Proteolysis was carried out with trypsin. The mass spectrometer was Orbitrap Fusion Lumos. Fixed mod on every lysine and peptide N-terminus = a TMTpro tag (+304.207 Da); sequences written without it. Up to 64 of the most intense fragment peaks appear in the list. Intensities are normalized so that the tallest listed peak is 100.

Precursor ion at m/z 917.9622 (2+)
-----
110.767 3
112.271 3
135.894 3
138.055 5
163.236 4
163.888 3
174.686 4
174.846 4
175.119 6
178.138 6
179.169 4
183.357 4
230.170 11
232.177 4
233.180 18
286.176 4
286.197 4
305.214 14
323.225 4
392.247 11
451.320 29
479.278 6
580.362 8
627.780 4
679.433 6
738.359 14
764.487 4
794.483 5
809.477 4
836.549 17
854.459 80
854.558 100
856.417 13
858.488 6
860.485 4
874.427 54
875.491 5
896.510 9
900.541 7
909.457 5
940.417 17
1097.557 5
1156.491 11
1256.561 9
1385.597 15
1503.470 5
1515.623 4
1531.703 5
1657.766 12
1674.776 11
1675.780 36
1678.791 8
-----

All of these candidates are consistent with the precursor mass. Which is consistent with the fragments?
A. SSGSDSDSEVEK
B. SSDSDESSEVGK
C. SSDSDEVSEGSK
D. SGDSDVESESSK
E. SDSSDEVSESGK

Answer: A

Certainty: confident, 99%
Fragment matches: {"451.320": "y1 +K", "580.362": "y2 +E", "679.433": "y3 +V", "1097.557": "y7", "392.247": "b1 +S", "479.278": "b2 +S", "738.359": "b5 +GSD", "940.417": "b7 +SD", "1156.491": "b9 +SE", "305.214": "cleaved tag"}